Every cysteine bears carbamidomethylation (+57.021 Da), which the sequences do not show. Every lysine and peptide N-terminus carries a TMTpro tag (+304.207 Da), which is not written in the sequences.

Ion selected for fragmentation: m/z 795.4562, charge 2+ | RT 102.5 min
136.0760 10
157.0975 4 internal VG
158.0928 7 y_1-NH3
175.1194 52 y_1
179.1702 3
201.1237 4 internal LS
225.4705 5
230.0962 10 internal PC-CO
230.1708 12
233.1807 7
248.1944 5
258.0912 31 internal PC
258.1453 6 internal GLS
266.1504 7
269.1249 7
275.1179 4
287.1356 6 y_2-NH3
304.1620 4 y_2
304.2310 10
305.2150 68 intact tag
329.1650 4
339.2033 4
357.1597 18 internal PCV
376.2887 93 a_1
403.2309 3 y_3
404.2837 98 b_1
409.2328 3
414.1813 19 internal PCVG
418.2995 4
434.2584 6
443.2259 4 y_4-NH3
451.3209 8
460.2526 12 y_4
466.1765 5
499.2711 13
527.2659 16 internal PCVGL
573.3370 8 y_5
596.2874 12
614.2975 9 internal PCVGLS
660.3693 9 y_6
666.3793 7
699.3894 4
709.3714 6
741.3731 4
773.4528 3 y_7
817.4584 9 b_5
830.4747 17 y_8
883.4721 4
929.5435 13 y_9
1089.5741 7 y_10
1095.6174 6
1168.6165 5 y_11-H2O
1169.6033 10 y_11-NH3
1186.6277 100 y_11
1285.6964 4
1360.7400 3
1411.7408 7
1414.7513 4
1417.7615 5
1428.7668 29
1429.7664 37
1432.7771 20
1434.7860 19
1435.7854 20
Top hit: VPCVGLSIGVER
P(correct): 99%
Next best: none
Molecular formula: C63[13C]7H121N17[15N]2O20S
Explained intensity: 68%
Backbone bonds with an ion: 11 of 11
Observed mass: 1588.898 Da
Stretches of unproven order: none

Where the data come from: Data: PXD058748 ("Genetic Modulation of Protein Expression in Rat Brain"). The sample derives from Rattus norvegicus. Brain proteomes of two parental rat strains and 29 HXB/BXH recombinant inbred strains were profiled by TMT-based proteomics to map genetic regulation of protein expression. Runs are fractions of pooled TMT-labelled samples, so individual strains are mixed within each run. Sample details: material: whole brain. Proteins were proteolysed with trypsin. Spectra were acquired by HCD fragmentation; the instrument was Orbitrap Fusion.